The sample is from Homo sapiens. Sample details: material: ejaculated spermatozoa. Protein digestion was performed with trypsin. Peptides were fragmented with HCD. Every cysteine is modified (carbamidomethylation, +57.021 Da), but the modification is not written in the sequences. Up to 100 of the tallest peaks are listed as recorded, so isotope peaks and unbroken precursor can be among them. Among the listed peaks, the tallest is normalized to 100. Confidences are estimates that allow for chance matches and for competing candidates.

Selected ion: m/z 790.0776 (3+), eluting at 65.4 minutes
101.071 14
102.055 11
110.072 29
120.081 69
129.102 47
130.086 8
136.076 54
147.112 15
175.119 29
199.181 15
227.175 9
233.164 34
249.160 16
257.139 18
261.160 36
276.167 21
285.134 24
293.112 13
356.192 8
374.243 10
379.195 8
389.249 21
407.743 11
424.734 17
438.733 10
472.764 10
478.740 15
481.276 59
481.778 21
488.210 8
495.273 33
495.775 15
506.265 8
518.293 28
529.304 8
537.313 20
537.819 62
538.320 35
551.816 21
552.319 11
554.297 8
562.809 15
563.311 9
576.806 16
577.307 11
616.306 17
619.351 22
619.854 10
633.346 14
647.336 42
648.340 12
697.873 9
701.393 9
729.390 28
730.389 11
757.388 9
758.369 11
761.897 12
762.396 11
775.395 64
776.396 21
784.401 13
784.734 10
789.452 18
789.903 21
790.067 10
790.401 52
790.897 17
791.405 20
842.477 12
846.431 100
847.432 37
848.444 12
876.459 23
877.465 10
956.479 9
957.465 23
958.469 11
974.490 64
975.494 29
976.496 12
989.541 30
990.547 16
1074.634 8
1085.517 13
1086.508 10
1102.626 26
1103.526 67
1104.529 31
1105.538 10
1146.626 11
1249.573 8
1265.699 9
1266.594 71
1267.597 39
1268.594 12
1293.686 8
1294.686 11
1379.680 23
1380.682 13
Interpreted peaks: imm. Q at 101.07, imm. E at 102.06, imm. F at 120.08, imm. Y at 136.08, y1 at 175.12, int(LL-CO) at 199.18, int(LL) at 227.18, int(IF-CO) at 233.16, int(IF) at 261.16, y2 at 276.17, int(YE) at 293.11, b6-H2O++ at 356.19, int(IFL) at 374.24, y6-H2O++ at 379.20, y3 at 389.25, b7++ at 438.73, y8-H2O++ at 478.74, b4 at 488.21, b8++ at 495.27, b8++ M+1 at 495.78, y4 at 518.29, b9++ at 551.82, b9++ M+1 at 552.32, b5 at 616.31, b10++ at 633.35, y5 at 647.34, y5 M+1 at 648.34, b11++ at 697.87, a6 at 701.39, b6 at 729.39, b6 M+1 at 730.39, y6-H2O at 757.39, y6-NH3 at 758.37, b12++ at 761.90, b12++ M+1 at 762.40, y6 at 775.40, y6 M+1 at 776.40, p-NH3+++ at 784.40, p-NH3+++ M+1 at 784.73, y7 at 846.43, y7 M+1 at 847.43, b7 at 876.46, b7 M+1 at 877.47, y8-H2O at 956.48, y8-NH3 at 957.47, y8-NH3 M+1 at 958.47, y8 at 974.49, y8 M+1 at 975.49, y8 M+2 at 976.50, b8 at 989.54, b8 M+1 at 990.55, a9 at 1074.63, y9-H2O at 1085.52, b9 at 1102.63, y9 at 1103.53, y9 M+1 at 1104.53, y9 M+2 at 1105.54, y10-NH3 at 1249.57, b10 at 1265.70, y10 at 1266.59, y10 M+1 at 1267.60, y10 M+2 at 1268.59, y11 at 1379.68, y11 M+1 at 1380.68
Top candidate: SERDKIFLLYEQAQEEITR - 99%
Modifications: none
Chemical formula: C104H166N28O35
Calculated mass: 2367.2070 Da
Matched intensity: 68%
Bond coverage: 15 of 18
Taxon: Homo sapiens
Observed mass: 2367.211 Da